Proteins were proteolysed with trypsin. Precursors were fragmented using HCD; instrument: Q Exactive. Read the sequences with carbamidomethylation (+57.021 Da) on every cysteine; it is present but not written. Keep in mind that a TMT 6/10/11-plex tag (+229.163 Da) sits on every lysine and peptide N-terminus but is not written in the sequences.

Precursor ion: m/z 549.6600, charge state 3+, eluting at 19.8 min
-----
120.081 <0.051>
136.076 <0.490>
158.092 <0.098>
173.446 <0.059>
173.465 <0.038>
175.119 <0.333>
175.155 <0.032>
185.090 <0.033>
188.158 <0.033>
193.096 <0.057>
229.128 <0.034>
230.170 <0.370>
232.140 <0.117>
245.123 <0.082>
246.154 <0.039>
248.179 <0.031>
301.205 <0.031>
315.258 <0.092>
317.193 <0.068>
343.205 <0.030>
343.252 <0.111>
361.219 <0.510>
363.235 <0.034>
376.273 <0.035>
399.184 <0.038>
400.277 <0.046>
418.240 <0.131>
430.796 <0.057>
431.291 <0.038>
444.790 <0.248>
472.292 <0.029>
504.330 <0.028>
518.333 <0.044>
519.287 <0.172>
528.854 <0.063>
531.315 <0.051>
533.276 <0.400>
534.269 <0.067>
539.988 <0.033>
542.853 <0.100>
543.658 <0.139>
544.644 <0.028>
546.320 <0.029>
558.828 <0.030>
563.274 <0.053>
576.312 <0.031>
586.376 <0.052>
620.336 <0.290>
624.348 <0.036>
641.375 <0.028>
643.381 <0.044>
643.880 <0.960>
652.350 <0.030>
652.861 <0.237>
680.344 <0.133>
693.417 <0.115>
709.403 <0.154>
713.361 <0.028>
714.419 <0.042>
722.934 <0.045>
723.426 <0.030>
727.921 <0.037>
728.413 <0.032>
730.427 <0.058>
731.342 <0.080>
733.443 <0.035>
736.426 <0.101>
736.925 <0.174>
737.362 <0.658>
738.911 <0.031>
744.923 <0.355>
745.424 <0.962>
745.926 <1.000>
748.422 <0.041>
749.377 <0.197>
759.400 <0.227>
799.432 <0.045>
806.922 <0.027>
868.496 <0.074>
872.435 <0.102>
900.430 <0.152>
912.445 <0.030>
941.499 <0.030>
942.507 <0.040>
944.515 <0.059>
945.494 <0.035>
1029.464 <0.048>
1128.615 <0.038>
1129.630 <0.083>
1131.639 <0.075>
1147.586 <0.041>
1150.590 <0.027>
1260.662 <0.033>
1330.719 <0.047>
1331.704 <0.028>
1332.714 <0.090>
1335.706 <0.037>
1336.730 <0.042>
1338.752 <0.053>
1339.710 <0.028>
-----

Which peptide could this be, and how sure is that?
LGMKPVSDVSR
Confidence in the match: very high
Other possibilities: none found

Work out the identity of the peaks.
- 158.092: y1-NH3+
- 175.119: y1+
- 230.170: tag ion
- 245.123: y2-NH3+
- 315.258: a1+
- 343.205: y3-H2O+
- 343.252: b1+
- 361.219: y3+
- 399.184: int PVSD
- 400.277: b2+
- 444.790: b4++
- 531.315: b3+
- 542.853: b6++
- 543.658: p-H2O+++
- 558.828: y8++
- 563.274: y5+
- 586.376: b7++
- 624.348: y9++
- 643.381: int GMKP
- 643.880: b8++
- 652.861: y10++
- 693.417: b9++
- 727.921: b10-H2O++
- 728.413: b10-NH3++
- 736.925: b10++
- 759.400: y7+

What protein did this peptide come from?
Nascent polypeptide-associated complex subunit alpha-like protein 5 (At1g33040, Q8LGC6), residues 75 to 85 (other genes whose proteins hold it: 2).

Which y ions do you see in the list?
y1, y3, y5, y7, y8, y9 and y10.

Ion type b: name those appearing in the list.
b1, b2, b3, b4, b6, b7, b8, b9 and b10.

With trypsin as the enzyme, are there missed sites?
The peptide contains none.